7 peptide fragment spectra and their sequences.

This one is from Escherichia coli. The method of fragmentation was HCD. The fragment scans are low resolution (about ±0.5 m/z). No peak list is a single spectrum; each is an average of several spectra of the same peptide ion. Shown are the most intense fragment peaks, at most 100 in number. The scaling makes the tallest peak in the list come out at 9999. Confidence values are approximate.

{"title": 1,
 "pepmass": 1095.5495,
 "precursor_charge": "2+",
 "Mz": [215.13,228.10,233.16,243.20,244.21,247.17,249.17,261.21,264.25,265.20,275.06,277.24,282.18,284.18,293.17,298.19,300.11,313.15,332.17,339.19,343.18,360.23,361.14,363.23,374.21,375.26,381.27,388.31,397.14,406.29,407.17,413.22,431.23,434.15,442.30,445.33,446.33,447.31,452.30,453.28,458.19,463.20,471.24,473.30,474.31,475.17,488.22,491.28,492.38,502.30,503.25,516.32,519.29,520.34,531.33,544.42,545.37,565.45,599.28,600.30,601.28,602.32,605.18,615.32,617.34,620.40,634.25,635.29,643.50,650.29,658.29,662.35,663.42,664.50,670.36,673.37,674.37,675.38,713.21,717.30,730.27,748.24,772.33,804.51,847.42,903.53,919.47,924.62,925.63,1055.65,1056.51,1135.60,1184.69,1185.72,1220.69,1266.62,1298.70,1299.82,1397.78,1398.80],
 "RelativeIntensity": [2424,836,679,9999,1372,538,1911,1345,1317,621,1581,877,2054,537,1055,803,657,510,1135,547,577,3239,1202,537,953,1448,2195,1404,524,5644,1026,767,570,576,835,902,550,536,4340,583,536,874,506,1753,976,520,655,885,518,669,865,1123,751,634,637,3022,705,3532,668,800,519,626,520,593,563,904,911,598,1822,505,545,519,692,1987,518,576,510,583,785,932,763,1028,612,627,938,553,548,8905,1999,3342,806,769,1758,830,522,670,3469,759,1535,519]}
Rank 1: IEYLGGC[+57.0215]VNEMPYVL[+6.0201]AVEK
Assignment confidence: very high, 99%
Peak assignments: b2 (243.20) | y8 (924.62) | b3 (406.29) | y5 (565.45) | y11 (1298.70) | y9 (1055.65) | a2 (215.13) | y8 isotope (925.63) | y6 (664.50) | y10 (1184.69) | y12 (1397.78) | y3 (375.26) | b3-H2O (388.31) | b3 isotope (407.17) | a4 (491.28) | y10 isotope (1185.72) | y9 isotope (1056.51) | b10 (1135.60) | y11 isotope (1299.82) | b4 (519.29) | b11 (1266.62) | b6-H2O (615.32) | y4 (446.33) | y12 isotope (1398.80)

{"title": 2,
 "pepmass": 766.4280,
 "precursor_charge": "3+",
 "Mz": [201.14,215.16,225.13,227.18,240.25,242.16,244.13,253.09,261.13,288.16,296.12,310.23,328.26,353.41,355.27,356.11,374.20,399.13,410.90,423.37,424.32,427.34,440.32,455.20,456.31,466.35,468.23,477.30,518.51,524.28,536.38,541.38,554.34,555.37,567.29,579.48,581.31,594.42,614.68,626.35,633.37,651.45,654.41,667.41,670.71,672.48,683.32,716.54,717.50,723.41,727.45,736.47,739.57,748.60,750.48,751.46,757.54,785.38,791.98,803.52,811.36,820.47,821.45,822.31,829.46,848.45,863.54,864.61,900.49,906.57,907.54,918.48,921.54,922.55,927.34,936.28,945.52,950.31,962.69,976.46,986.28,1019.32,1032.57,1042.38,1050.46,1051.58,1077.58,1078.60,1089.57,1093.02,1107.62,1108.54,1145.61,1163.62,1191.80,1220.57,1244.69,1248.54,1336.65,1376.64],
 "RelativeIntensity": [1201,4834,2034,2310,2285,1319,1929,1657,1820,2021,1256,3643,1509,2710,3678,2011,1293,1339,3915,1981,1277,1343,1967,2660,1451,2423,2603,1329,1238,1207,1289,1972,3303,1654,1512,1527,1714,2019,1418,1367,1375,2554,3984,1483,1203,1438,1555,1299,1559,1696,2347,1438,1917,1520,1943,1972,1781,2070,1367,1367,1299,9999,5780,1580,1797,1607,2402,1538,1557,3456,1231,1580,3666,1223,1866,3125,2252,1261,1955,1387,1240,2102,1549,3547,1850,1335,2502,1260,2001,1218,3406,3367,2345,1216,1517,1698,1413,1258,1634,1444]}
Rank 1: LTLVN[+0.9840]HLGIDLGETPEQIL[+6.0201]SK
Assignment confidence: very high, 99%
Peak assignments: y7 (820.47) | y7 isotope (821.45) | b2 (215.16) | y7++ (410.90) | y8 (921.54) | b3-H2O (310.23) | y19++ (1042.38) | y10 (1107.62) | y10++ (554.34) | y17++ (936.28) | b10 (1077.58) | y4 (466.35) | b9-NH3 (945.52) | y5 (594.42) | b14++ (739.57) | y9 (1050.46) | y6 (723.41) | b19++ or y9-H2O (1032.57) | b3 (328.26) | b4 (427.34) | y9 isotope (1051.58) | b10 isotope (1078.60) | y8 isotope (922.55) | b5-H2O (524.28)

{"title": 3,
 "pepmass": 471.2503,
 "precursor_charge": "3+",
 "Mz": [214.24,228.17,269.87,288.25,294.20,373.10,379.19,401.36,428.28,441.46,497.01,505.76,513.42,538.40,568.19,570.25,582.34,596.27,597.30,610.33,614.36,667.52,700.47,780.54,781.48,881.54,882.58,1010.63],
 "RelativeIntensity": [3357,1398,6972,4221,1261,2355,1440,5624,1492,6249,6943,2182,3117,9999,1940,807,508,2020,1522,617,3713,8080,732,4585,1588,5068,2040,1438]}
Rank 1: QLC[+57.0215]ETLEHLIR
Assignment confidence: very high, 99%
Peak assignments: y4 (538.40) | y5 (667.52) | y4++ (269.87) | y7++ (441.46) | y3 (401.36) | y7 (881.54) | y6 (780.54) | y2 (288.25) | b5-H2O (614.36) | a2 (214.24) | b6++ (373.10) | y8++ (505.76) | y7 isotope (882.58) | y6 isotope (781.48) | y8 (1010.63) | b10-H2O++ (610.33)

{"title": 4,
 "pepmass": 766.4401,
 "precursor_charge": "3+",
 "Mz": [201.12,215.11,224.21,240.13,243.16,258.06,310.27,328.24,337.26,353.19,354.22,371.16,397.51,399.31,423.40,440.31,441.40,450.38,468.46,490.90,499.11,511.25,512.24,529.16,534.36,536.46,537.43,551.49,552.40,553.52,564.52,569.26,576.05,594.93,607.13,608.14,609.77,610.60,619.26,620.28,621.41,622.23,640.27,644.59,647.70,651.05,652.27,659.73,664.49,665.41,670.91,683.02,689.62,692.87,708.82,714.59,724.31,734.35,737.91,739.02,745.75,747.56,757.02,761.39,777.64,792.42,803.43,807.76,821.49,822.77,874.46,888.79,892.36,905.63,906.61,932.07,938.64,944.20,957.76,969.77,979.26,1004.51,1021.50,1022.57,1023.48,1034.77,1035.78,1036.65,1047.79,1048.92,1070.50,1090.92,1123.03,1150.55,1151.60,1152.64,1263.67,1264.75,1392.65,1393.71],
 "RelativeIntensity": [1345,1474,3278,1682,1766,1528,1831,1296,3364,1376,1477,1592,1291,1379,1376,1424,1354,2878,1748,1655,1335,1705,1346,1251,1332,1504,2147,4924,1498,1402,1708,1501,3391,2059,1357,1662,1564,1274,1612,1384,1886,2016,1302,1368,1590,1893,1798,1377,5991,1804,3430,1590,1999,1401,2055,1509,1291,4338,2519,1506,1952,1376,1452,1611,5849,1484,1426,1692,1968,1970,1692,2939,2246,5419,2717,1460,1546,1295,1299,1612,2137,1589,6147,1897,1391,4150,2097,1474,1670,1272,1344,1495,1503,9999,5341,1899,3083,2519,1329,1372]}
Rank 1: AEILHGISAEELEQLITL[+6.0201]IAK
Assignment confidence: very high, 99%
Peak assignments: b11 (1150.55) | b10 (1021.50) | y6 (664.49) | y7 (777.64) | y8 (905.63) | b11 isotope (1151.60) | y5 (551.49) | b7 (734.35) | y9 (1034.77) | b11++ (576.05) | b12 (1263.67) | y4 (450.38) | y8 isotope (906.61) | b12 isotope (1264.75) | y9 isotope (1035.78) | b8 (821.49) | b10 isotope (1022.57) | b6 (621.41) | y6 isotope (665.41) | b10++ (511.25) | b9-H2O or b16++ (874.46) | y5 isotope (552.40) | b8-H2O (803.43) | a4 (399.31) | b13 isotope (1393.71) | b2 (201.12) | y5-NH3 (534.36) | b13 (1392.65)

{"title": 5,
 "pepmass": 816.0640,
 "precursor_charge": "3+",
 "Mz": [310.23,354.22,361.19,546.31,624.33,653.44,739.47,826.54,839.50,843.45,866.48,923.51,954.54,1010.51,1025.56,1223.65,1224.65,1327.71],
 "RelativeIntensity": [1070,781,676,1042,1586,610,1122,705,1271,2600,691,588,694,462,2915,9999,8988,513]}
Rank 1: DKPVIVVDGSGMQC[+45.9877]QEPANALTK
Assignment confidence: high, 90%
Peak assignments: y8 (843.45) | a6 (624.33) | y16-H2O++ (839.50) | y5 (546.31) | y8-NH3 (826.54) | y9-NH3 (954.54) | b8 (866.48) | y3 (361.19) | b9 (923.51) | b10 (1010.51)

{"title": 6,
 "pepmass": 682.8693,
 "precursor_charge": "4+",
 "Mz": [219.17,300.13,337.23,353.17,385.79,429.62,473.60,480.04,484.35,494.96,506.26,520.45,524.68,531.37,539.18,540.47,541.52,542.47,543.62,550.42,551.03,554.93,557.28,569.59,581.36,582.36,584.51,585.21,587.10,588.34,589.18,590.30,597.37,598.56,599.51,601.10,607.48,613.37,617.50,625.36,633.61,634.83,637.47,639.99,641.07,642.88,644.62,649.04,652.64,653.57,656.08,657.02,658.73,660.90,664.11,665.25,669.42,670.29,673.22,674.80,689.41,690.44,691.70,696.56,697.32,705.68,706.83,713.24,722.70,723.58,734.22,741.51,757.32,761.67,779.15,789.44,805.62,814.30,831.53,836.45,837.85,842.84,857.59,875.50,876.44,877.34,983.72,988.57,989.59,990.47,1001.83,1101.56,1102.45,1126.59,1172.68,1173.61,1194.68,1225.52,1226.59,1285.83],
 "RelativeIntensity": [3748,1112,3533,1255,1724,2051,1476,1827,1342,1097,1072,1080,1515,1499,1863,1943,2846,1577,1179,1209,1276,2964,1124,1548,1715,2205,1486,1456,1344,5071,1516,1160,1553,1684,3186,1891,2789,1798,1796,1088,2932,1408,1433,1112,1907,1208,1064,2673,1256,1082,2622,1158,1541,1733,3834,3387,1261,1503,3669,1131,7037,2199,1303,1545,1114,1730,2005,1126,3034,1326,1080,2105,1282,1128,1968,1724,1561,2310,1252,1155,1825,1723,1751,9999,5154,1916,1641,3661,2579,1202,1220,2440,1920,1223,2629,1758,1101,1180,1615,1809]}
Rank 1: FAGSPLGHEFTSLVLALL[+6.0201]WTGGHPSK
Assignment confidence: high, 90%
Peak assignments: b13-H2O++ (664.11) | b2 (219.17) | b13++ (673.22) | y9 (988.57) | b14++ (722.70) | y11 (1172.68) | y9 isotope (989.59) | y10 (1101.56) | y6 (582.36) | b15++ (779.15) | y10 isotope (1102.45) | y12 (1285.83) | y11 isotope (1173.61) | b11-H2O (1126.59)

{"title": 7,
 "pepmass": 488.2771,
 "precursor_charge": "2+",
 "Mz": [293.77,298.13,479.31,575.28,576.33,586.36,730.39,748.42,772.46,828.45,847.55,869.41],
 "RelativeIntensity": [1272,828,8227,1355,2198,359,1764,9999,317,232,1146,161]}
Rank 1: QVSGTLTAAK
Assignment confidence: high, 90%
Peak assignments: y8 (748.42) | p-H2O++ (479.31) | y8-H2O or a8 (730.39) | y6-H2O++ (293.77) | y9 (847.55) | b3-NH3 (298.13)